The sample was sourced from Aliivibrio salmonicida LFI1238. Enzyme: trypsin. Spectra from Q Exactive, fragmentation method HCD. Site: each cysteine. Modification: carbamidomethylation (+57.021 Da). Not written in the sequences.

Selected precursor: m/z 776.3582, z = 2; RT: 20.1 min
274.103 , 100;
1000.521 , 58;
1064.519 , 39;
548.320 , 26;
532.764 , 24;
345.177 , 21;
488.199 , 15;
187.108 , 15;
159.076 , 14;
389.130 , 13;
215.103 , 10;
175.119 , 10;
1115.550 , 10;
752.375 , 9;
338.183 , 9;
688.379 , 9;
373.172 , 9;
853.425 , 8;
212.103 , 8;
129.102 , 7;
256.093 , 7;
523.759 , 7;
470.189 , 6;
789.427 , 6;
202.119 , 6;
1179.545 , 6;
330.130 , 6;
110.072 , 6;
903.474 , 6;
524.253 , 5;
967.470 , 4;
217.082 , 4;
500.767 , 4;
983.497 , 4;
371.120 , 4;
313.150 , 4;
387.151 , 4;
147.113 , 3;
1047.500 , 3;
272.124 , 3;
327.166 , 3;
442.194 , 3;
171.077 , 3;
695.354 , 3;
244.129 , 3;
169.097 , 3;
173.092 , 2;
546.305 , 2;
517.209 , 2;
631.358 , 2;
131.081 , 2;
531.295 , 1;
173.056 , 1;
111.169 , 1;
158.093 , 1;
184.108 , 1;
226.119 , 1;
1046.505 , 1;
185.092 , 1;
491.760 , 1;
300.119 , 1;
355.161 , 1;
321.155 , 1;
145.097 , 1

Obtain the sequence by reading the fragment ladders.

The precursor sits at m/z 776.3582 with charge 2+, so the neutral mass is 1550.702 Da.

With water plus a proton (19.018) as the starting point, the y ladder from the C-terminus reads:
y1 175.119: +156.101 = R
y2 338.183: +163.064 = Y
y4 548.320: +210.137 = a gap consistent with L/I + P
y5 695.354: +147.034 = M(+15.99)
y6 752.375: +57.021 = G
y7 853.425: +101.050 = T
y8 967.470: +114.045 = N
y9 1064.519: +97.049 = P
y10 1179.545: +115.026 = D
Gap from the last y ion to MH+: 372.16 = tentatively W + W

With a proton (1.007) as the starting point, the b ladder from the N-terminus reads:
b2 159.076: +158.069 = a gap consistent with A + S, or G + T
b3 274.103: +115.027 = D
b4 373.172: +99.069 = V
b5 488.199: +115.027 = D

What the steps support is [gap 158.069]DVDPNTGM[Oxidation][gap 210.137]YR; they leave the rest open.

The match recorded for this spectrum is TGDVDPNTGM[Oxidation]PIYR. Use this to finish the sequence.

Gap 158.069 -> TG (158.069)
Gap 210.137 -> PI (210.137)
Calculated mass 1550.704 Da; observed 1550.702 Da.

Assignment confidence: firm, 99%
Interpreted peaks: 175.12 (y1); 338.18 (y2); 548.32 (y4); 695.35 (y5); 752.38 (y6); 853.43 (y7); 967.47 (y8); 1064.52 (y9); 532.76 (y9 2+); 1179.55 (y10); 159.08 (b2); 274.10 (b3); 373.17 (b4); 488.20 (b5); 158.09 (y1-NH3); 321.16 (y2-NH3); 531.30 (y4-NH3); 631.36 (y5-CH4SO); 688.38 (y6-CH4SO); 789.43 (y7-CH4SO); 903.47 (y8-CH4SO); 1000.52 (y9-CH4SO); 1046.51 (y9-H2O); 1047.50 (y9-NH3); 500.77 (y9-CH4SO 2+); 523.76 (y9-H2O 2+); 524.25 (y9-NH3 2+); 1115.55 (y10-CH4SO); 256.09 (b3-H2O); 355.16 (b4-H2O); 470.19 (b5-H2O); 131.08 (a2); 345.18 (a4); 173.06 (int(GD)); 184.11 (int(PN-CO)); 187.11 (int(DV-CO)); 212.10 (int(PN)); 215.10 (int(DV)); 272.12 (int(GDV)); 313.15 (int(PNT)); 330.13 (int(DVD)); 387.15 (int(GDVD)); 517.21 (int(PNTGM[Oxidation]))